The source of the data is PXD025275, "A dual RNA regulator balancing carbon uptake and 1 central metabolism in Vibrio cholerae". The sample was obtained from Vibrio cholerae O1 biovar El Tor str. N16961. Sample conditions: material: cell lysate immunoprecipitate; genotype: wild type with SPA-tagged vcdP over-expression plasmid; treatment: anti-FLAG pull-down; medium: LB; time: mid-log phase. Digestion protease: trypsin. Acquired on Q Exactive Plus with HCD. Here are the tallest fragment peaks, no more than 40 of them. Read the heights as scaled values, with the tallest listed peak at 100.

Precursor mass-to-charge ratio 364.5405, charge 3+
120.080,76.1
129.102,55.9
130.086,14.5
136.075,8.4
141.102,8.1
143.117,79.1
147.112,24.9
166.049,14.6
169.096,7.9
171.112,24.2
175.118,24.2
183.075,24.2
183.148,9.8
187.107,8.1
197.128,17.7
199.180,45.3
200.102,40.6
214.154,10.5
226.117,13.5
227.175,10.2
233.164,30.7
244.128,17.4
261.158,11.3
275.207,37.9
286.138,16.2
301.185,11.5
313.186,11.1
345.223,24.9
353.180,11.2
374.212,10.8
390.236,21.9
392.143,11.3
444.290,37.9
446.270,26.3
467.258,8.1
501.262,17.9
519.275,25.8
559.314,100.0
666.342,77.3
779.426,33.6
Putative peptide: AQILFEDKK
Est. probability: 99%
Formula: C50H82N12O15; Theoretical neutral mass: 1090.6023 Da; Matched intensity: 45%; Bonds covered: 7 of 8; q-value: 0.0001; Species: Vibrio cholerae; Order not shown by the fragments: A1-Q2
Assigned peaks: Imm-F at 120.080, y1-H2O at 129.102, y1-NH3 at 130.086, y1 at 147.112, b2-NH3 at 183.075, y3-NH3++ at 187.107, b2 at 200.102, y2 at 275.207, b3 at 313.186, y3 at 390.236, internal FED at 392.143, y4-H2O at 501.262, y4 at 519.275, y5 at 666.342, y6 at 779.426